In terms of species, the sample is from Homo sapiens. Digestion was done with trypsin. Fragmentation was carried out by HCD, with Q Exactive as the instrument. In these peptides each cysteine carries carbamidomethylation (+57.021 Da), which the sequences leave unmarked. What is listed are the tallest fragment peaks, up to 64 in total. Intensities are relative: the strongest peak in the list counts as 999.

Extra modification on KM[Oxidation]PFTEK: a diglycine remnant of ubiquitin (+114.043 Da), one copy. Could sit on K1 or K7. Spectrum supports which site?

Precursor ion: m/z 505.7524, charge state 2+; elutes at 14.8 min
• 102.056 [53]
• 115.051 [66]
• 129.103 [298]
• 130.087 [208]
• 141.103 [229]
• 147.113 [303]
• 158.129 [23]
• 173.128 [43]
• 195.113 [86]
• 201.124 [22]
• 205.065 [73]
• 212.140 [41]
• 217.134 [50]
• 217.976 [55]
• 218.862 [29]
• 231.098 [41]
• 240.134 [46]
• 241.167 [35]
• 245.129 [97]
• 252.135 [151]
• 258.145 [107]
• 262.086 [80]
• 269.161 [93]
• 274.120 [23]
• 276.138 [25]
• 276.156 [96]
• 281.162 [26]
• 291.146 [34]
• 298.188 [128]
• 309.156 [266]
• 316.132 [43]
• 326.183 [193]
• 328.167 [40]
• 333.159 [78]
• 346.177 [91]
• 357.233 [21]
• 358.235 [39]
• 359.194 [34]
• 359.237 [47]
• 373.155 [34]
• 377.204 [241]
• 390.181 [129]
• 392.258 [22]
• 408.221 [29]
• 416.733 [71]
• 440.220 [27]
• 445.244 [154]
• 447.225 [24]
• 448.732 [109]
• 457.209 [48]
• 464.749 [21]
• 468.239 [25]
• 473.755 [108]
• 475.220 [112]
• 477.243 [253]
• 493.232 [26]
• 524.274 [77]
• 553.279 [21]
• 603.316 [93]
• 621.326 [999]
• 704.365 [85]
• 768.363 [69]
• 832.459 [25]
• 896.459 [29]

K[GG]M[Oxidation]PFTEK, with K1 as the site. Supporting ion data: y1 at 147.113, y3 at 377.204 and y5 at 621.326. Fit: K1, not K7.

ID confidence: firm
Explained peaks:
imm(E)	102.056
y1-H2O	129.103
y1-NH3	130.087
y1	147.113
y2-H2O	258.145
y2	276.156
b2-CH4SO	326.183
internal PFT-H2O	328.167
internal PFT	346.177
y3-H2O	359.194
b2-NH3	373.155
y3	377.204
b2	390.181
prec-CH4SO(2+)	473.755
internal PFTE	475.220
y4	524.274
y5-H2O	603.316
y5	621.326
y6-CH4SO	704.365
y6	768.363